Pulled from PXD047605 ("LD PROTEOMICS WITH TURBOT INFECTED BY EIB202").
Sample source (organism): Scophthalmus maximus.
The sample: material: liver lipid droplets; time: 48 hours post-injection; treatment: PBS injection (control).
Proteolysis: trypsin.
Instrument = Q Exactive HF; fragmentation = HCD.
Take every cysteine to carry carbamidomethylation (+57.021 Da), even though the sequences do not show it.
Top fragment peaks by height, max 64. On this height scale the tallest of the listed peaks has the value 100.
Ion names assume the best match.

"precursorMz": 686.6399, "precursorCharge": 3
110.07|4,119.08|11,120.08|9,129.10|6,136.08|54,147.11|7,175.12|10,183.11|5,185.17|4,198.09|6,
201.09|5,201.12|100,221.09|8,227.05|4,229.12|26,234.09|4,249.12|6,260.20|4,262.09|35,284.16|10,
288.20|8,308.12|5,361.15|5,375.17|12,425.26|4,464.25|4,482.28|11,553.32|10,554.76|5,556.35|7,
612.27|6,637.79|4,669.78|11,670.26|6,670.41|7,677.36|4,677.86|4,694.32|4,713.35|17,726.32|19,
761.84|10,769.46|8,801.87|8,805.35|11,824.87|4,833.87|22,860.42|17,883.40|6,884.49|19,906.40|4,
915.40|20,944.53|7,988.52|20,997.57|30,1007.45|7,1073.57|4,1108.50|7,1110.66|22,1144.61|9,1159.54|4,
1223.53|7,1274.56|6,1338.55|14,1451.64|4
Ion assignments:
175.12	y1
288.20	y2
425.26	y3
482.28	y4
553.32	y5
713.35	y6
860.42	y7
1007.45	y8
1108.50	y9
554.76	y9^2
1223.53	y10
612.27	y10^2
1338.55	y11
669.78	y11^2
1451.64	y12
726.32	y12^2
761.84	y13^2
805.35	y14^2
833.87	y15^2
915.40	y16^2
229.12	b2
1159.54	y10-CH4SO
1274.56	y11-CH4SO
637.79	y11-CH4SO^2
694.32	y12-CH4SO^2
801.87	y15-CH4SO^2
824.87	y15-H2O^2
883.40	y16-CH4SO^2
906.40	y16-H2O^2
201.12	a2
221.09	YG internal
308.12	YGS internal
110.07	H immonium
120.08	F immonium
136.08	Y immonium
Candidate: DIYGSALDDTM(ox)FCAGHLR (confidence 99%)
Calculated monoisotopic mass: 2056.8983 Da
Matched intensity: 63%
Neutral mass: 2056.898 Da
Residues the ladder does not order: D1-I2
Further peaks fit a co-eluting peptide: TCILDVNPQALK, charge 2, m/z 686.37; its peaks: y1 147.11, y2 260.20, b2 262.09, b3 375.17, y5 556.35, y7 769.46, y8 884.49, y9 997.57, y10 1110.66